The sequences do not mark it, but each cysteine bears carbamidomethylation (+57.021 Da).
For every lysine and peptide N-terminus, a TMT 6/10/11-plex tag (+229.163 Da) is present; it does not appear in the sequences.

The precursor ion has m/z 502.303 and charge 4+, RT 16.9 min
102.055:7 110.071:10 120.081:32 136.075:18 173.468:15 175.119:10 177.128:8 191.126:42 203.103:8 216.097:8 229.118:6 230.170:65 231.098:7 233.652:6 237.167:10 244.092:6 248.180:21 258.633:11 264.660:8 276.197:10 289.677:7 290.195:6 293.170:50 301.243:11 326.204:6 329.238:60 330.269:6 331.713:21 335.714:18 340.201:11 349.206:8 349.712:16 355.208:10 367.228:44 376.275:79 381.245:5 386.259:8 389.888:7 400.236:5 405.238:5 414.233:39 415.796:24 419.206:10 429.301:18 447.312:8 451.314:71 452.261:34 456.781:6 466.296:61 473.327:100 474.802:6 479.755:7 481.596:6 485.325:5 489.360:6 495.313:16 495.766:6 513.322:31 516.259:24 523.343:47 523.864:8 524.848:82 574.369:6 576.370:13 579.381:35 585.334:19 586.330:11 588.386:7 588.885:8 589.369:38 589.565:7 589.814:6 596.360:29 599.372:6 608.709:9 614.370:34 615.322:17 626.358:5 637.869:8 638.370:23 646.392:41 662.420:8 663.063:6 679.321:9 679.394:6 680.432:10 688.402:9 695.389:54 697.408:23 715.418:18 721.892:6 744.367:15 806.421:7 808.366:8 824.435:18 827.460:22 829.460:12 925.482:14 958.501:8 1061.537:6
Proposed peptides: {"VPSTTNEFAKPK": "99%"}
From protein: Large ribosomal subunit protein uL15/eL18 domain-containing protein (CTHT_0072180, G0SFU6); Species: Chaetomium thermophilum; Precursor neutral mass: 2005.183 Da; Order not fixed by the main ion series: P2-S3
Peak assignments: immonium E (102.06), immonium F (120.08), intact tag (230.17), y2++ (237.17), a1 (301.24), b1 (329.24), y1 (376.28), y3++ (415.80), y4++ (451.31), y2 (473.33), a3 (485.33), b3-H2O (495.31), b3 (513.32), y5++ (524.85), internal FAK (576.37), y6++ (589.37), b4-H2O (596.36), b4 (614.37), y7++ (646.39), y8-NH3++ (688.40), b5-H2O (697.41), b5 (715.42), b6 (829.46), b7 (958.50)

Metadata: The sample under study is from Thermochaetoides thermophila. Sample details: strain: CGMCC 3.17990; material: mycelium; medium: CCM medium; time: 3 days growth; temperature: 30, 50 and 55 °C mixed in one TMT set; fraction: 16. The sample was digested using trypsin. Fragmentation was carried out by HCD, with Q Exactive Plus as the instrument.